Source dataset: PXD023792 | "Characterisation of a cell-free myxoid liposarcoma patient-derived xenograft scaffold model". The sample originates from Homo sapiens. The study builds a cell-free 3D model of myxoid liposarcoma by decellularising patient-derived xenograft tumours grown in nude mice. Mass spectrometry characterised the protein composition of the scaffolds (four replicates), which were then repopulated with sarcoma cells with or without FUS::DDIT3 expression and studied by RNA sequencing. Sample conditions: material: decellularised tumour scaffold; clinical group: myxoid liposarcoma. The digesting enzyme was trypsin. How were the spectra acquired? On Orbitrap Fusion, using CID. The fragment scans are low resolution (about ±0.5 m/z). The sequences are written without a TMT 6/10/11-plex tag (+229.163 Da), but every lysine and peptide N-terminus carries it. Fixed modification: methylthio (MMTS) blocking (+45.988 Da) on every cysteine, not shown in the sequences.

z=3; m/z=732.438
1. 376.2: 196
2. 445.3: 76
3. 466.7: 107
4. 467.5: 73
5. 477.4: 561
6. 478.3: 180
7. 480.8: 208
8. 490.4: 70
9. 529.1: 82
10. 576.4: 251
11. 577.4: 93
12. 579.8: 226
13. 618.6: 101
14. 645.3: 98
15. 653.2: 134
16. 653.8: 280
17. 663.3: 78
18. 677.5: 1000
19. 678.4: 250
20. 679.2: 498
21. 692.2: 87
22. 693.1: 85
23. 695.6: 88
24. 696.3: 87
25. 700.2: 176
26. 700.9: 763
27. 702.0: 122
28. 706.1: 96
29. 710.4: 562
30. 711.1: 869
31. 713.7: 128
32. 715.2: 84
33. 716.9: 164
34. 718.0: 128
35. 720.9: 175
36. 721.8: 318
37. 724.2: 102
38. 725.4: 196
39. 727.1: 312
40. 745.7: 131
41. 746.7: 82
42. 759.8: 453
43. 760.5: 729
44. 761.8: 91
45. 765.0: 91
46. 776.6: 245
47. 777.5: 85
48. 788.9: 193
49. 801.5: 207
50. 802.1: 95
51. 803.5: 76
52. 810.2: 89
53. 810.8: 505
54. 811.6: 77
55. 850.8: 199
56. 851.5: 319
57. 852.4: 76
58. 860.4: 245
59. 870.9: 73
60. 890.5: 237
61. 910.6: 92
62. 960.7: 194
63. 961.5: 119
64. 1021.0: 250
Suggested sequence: KSTGGAPTFNVTVTK, 99%
Chemical formula: C90[13C]12H170N21[15N]3O28; Calculated mass: 2194.2930 Da; Explained intensity: 47%; Bond coverage: 10 of 14; Source protein: Profilin-1 (PFN1, P07737); Position in protein: 91-105; Protein's organism: Homo sapiens; Peptide ends: one end was not made by the enzyme
What each peak is: y4 at 677.5; y12²⁺ at 711.1; b10²⁺ at 710.4; y2 at 477.4; b12²⁺ at 810.8; b11²⁺ at 759.8; y10²⁺ or b9²⁺ at 653.8; y3 at 576.4; y4 M+1 at 678.4; y5 at 776.6; y6 at 890.5; b8²⁺ at 579.8; b6²⁺ at 480.8; y1 at 376.2; b6 at 960.7; y2 M+1 at 478.3; y9²⁺ at 618.6; y3 M+1 at 577.4; b14²⁺ at 910.6; y5 M+1 at 777.5; b5²⁺ at 445.3